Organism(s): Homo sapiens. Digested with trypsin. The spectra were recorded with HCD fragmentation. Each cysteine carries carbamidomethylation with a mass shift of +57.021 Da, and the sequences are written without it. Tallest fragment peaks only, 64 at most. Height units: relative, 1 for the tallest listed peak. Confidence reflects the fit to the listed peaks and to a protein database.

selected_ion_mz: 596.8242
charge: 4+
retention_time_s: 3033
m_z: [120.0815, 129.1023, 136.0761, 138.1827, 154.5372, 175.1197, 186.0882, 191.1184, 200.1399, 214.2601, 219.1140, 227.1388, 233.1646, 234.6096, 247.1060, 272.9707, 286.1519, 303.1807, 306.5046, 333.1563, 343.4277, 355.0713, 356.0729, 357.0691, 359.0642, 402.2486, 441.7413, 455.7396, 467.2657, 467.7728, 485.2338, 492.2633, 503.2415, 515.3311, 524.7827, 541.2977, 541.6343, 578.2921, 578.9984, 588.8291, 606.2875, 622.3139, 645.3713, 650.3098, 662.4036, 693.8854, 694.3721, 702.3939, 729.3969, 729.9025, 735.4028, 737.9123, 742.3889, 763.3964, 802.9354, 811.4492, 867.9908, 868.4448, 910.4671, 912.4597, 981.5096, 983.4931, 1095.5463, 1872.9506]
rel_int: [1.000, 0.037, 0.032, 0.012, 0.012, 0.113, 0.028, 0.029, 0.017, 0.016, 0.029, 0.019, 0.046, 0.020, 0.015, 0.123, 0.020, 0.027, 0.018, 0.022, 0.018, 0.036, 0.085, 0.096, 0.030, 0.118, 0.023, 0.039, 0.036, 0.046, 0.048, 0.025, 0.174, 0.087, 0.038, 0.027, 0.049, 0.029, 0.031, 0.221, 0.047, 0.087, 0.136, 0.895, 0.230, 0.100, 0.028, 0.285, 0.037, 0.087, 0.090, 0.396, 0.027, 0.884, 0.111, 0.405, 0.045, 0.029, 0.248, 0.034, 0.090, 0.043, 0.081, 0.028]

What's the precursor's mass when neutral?
First m/z − 1.00728, then × 4: 2383.268 Da.

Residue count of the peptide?
Length: 19 residues.

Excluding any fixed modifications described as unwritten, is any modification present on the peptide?
No modifications to list.

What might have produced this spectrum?
NRMTFLFANLKDRDFLVQR 0.99

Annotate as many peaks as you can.
y1 175.1197 | y2 303.1807 | y3 402.2486 | y4 515.3311 | y5 662.4036 | y7 2+ 467.2657 | y8 2+ 524.7827 | y9 2+ 588.8291 | y10 2+ 645.3713 | y11 2+ 702.3939 | y12 2+ 737.9123 | y13 2+ 811.4492 | y13 3+ 541.2977 | y14 2+ 867.9908 | y14 3+ 578.9984 | b4 503.2415 | b5 650.3098 | b6 763.3964 | b7 910.4671 | b7 2+ 455.7396 | b8 981.5096 | b9 1095.5463 | y2-NH3 286.1519 | y11-NH3 2+ 693.8854 | y12-NH3 2+ 729.3969 | y13-NH3 2+ 802.9354 | b4-H2O 485.2338 | a5 622.3139 | a6 735.4028 | internal-AN 186.0882 | internal-FA-CO 191.1184 | internal-FA 219.1140 | internal-FAN 333.1563 | imm F 120.0815 | y13 3+ isotope 541.6343